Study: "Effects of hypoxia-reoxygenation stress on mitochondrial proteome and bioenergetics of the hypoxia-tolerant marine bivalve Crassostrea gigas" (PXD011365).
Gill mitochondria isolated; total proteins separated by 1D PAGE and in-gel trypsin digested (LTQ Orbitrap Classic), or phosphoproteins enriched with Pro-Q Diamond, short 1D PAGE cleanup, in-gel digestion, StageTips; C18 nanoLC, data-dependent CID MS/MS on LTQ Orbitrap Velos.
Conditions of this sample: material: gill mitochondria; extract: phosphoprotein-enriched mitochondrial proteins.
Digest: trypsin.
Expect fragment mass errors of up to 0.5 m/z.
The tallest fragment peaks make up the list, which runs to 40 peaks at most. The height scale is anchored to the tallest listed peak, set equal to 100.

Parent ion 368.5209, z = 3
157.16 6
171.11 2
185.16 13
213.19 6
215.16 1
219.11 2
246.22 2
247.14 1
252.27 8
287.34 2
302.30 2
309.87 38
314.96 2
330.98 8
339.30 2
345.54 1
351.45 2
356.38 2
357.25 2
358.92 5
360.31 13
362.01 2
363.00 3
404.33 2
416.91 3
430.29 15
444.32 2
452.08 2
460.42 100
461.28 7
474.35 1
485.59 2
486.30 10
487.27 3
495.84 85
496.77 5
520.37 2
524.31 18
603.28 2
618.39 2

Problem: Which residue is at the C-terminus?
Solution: R (arginine).

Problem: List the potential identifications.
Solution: IAWDDKEAR
Est. probability: 0.99
Alternatives: none

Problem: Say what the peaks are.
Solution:
246.22,y2+ +AR
252.27,y4++ +KE
309.87,y5++ +D
460.42,y7++ +WD
495.84,y8++ +A
330.98,y8+++
185.16,b2+ +IA
486.30,b4+ +WD
487.27,b4+ isotope